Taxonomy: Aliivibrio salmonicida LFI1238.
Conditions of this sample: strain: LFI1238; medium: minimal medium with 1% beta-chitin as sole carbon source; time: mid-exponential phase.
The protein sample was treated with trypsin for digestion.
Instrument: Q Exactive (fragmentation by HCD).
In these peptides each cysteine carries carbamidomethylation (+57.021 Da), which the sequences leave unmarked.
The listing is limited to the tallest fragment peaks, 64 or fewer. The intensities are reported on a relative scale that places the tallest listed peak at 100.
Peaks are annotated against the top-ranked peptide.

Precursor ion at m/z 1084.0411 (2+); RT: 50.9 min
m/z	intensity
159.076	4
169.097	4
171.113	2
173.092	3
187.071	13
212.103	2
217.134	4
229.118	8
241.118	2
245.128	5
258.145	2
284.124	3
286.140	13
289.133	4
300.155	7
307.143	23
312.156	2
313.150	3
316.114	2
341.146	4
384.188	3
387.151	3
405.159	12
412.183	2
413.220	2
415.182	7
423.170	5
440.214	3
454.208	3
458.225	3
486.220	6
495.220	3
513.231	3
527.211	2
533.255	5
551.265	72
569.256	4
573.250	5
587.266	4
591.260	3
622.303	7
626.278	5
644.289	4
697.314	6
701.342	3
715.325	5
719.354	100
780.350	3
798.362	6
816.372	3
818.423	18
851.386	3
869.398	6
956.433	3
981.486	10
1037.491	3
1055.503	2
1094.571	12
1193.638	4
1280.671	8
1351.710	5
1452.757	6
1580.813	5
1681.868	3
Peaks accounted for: 307.14 [y2 +CK], 454.21 [y3 +F], 551.27 [y4 +P], 622.30 [y5 +A], 719.35 [y6 +P], 818.42 [y7 +V], 981.49 [y8 +Y], 1094.57 [y9 +I], 1193.64 [y10 +V], 1280.67 [y11 +S], 1351.71 [y12 +A], 1452.76 [y13 +T], 1580.81 [y15 +GA], 1681.87 [y16 +T], 187.07 [b2 +DA], 286.14 [b3 +V], 415.18 [b4 +E], 486.22 [b5 +A], 587.27 [b6 +T], 644.29 [b7 +G], 715.33 [b8 +A], 816.37 [b9 +T], 289.13 [y2-H2O], 533.26 [y4-H2O], 569.26 [b6-H2O], 626.28 [b7-H2O], 697.31 [b8-H2O], 798.36 [b9-H2O], 869.40 [b10-H2O], 956.43 [b11-H2O], 1055.50 [b12-H2O], 159.08 [a2], 258.15 [a3], 458.23 [a5], 169.10 [int PA], 171.11 [int AV], 173.09 [int AT], 217.13 [int PF-CO], 229.12 [int VE], 245.13 [int PF], 300.16 [int AVE], 405.16 [int PFC], 413.22 [int PAPF], 573.25 [int PAPFC]
Match: DAVEATGATASVIYVPAPFCK
Confidence: 0.99
Other candidates: nothing close
Formula: C97H151N23O31S; Precursor mass error: +0.4 ppm; Share of listed intensity explained: 88%; Cleavages seen: 18 of 20; Organism: Aliivibrio salmonicida; Order not fixed by the main ion series: D1-A2, C20-K21